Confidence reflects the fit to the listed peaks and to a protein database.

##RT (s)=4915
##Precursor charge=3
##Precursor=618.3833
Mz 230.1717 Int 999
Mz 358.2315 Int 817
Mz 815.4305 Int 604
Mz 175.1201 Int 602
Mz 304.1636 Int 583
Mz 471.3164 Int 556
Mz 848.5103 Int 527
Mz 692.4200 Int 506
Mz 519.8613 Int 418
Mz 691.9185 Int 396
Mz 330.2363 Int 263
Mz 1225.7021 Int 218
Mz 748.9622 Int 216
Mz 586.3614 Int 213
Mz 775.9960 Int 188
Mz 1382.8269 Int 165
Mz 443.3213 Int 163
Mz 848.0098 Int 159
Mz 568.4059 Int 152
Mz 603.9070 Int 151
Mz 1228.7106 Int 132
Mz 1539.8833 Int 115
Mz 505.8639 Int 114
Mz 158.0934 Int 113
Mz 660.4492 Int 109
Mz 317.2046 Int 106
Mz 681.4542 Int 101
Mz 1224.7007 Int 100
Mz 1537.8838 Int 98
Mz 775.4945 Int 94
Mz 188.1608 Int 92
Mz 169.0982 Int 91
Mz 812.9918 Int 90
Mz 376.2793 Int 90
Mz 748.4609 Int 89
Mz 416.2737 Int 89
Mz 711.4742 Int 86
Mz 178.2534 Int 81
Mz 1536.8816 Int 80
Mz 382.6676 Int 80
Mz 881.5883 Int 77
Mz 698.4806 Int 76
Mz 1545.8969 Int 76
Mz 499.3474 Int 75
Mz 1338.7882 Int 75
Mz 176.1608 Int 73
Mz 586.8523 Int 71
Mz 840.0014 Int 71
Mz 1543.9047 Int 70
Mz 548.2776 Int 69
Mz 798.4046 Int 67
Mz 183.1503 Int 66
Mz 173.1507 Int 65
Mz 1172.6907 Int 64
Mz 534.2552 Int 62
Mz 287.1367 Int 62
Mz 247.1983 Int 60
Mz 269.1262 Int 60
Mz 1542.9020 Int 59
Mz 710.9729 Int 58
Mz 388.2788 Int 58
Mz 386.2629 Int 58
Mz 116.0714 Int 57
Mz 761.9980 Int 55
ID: (+229.16)-QLPIK(+229.16)PALTEER (very high, 99%)
Modifications: a TMT 6/10/11-plex tag on the N-terminus and a TMT 6/10/11-plex tag on K5 | Formula: C78[13C]8H147N19[15N]2O23 | Mass error: +5.0 ppm | Matched intensity: 65% | Cleavages seen: 9 of 11 | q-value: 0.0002 | Protein: YcdC (Dhaf_1808, B8FQG2) | Protein positions: 422-433 | Taxon: Desulfitobacterium hafniense | Stretches of unproven order: P3-I4, P6-A7
Annotated peaks: 175.12: y1 +R, 304.16: y2 +E, 534.26: y4 +TE, 815.43: y7 +PAL, 1172.69: y8 +K(+229.16), 586.85: y8^2, 1382.83: y10 +PI, 691.92: y10^2, 748.46: y11^2 +L, 358.23: b1 +(+229.16)-Q, 471.32: b2 +L, 681.45: b4 +PI, 519.86: b5^2 +K(+229.16), 603.91: b7^2 +PA, 660.45: b8^2 +L, 710.97: b9^2 +T, 775.49: b10^2 +E, 158.09: y1-17, 287.14: y2-17, 798.40: y7-17, 330.24: a1, 443.32: a2, 169.10: PA internal, 568.41: PIK(+229.16) internal, 230.17: whole tag, 692.42: y10^2 isotope, 711.47: b9^2 isotope

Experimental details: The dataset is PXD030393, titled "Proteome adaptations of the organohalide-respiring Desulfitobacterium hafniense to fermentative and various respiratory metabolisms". Sample origin: Desulfitobacterium hafniense DCB-2. Protease: trypsin. Spectra were recorded on Orbitrap Fusion Lumos using HCD fragmentation.